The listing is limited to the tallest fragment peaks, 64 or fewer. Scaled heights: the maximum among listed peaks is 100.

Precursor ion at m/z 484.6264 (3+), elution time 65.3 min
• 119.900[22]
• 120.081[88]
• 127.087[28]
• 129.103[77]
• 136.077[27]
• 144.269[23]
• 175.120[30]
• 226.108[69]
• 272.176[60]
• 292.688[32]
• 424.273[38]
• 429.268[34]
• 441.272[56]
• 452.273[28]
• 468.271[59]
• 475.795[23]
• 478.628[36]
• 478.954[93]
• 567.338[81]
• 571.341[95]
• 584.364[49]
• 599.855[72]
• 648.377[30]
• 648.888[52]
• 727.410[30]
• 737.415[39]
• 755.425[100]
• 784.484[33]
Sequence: PRAVFPSIVGRPR (secure, 99%)
Precursor mass error: +3.6 ppm | Matched intensity: 70% | Bond coverage: 9 of 12 | Termini: one end was not made by the enzyme | Residues whose order the peaks leave open: A3-V4, V9-R11
Annotation: 175.120 -> y1, 272.176 -> y2, 584.364 -> y5, 292.688 -> y5++, 784.484 -> y7, 441.272 -> y8++, 599.855 -> y11++, 452.273 -> y12+++, 424.273 -> b4, 571.341 -> b5, 755.425 -> b7, 468.271 -> y4-NH3, 567.338 -> y5-NH3, 737.415 -> b7-H2O, 478.628 -> precursor-H2O+++, 478.954 -> precursor-NH3+++, 120.081 -> imm(F)

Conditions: The study covers Anolis carolinensis and Pogona vitticeps. Experimental condition: material: back skin. Cleaved with trypsin. Data were collected with HCD fragmentation on Orbitrap Exploris 480.